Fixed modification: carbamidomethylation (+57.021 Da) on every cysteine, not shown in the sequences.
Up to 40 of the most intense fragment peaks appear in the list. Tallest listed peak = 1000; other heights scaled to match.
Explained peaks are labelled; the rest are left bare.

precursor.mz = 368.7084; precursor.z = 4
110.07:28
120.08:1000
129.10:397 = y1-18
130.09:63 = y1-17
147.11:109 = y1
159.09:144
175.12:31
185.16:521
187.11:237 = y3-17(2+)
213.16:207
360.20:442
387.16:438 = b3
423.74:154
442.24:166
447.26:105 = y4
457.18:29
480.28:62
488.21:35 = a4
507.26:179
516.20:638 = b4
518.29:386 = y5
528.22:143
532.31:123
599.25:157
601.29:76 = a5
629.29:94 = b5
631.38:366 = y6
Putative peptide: RDDEIIVIAGKDK [very strong]
Modifications: none
Theoretical neutral mass: 1470.8042 Da
Matched intensity: 47%
Bonds covered: 7 of 12
From protein: Large ribosomal subunit protein uL24 (rplX, Q88QM4)
Residues: 6-18
Protein's organism: Pseudomonas putida
Neutral mass: 1470.804 Da
Stretches of unproven order: R1-D3, I6-V7, G10-D12

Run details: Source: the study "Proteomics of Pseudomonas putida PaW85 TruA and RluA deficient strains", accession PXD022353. The sample is from Pseudomonas putida KT2440. Conditions of this sample: strain: PaW85 (KT2440 isogenic); material: whole cells; genotype: wild type; medium: M9 glucose + casamino acids; time: mid-log phase. Peptides were produced with trypsin as the protease. What were the spectra measured on? LTQ Orbitrap XL.